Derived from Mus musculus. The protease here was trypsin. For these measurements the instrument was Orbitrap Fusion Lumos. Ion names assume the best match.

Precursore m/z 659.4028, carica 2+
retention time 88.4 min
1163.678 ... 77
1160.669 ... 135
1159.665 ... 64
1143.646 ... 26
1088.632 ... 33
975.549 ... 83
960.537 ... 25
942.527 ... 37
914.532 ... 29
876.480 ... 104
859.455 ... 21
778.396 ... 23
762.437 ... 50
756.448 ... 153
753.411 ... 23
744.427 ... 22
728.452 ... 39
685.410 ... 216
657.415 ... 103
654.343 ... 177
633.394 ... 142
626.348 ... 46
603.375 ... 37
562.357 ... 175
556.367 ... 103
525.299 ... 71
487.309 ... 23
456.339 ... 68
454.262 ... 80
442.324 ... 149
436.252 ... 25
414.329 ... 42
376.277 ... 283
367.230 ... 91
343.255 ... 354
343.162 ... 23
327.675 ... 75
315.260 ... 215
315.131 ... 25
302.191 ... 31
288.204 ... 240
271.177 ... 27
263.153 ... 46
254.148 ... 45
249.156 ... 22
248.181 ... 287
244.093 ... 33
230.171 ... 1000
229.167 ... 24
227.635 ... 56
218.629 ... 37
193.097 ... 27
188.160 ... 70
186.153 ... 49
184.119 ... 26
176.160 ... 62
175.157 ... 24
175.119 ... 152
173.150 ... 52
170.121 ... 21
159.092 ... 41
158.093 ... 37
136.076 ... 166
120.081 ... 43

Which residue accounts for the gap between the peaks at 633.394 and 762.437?
Observed 129.043, residue mass 129.043, matched to glutamate (E).

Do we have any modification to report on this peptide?
Yes. Modification entry: a TMT 6/10/11-plex tag on the N-terminus and a TMT 6/10/11-plex tag on K7.

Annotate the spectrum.
159.092 (imm. W) | 230.171 (whole tag) | 315.131 (internal NEA) | 315.260 (a1) | 343.162 (internal VNE) | 343.255 (b1) | 376.277 (y1) | 414.329 (a2) | 442.324 (b2) | 556.367 (b3) | 562.357 (y2) | 633.394 (y3) | 657.415 (a4) | 685.410 (b4) | 728.452 (a5) | 744.427 (y4-H2O) | 756.448 (b5) | 762.437 (y4) | 859.455 (y5-NH3) | 876.480 (y5) | 914.532 (a6) | 942.527 (b6) | 975.549 (y6)

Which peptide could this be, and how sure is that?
{"(+229.16)-LVNEAWK(+229.16)": "near certain"}

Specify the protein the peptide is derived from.
Transcription factor A, mitochondrial (Tfam, P40630), residues 183 to 189.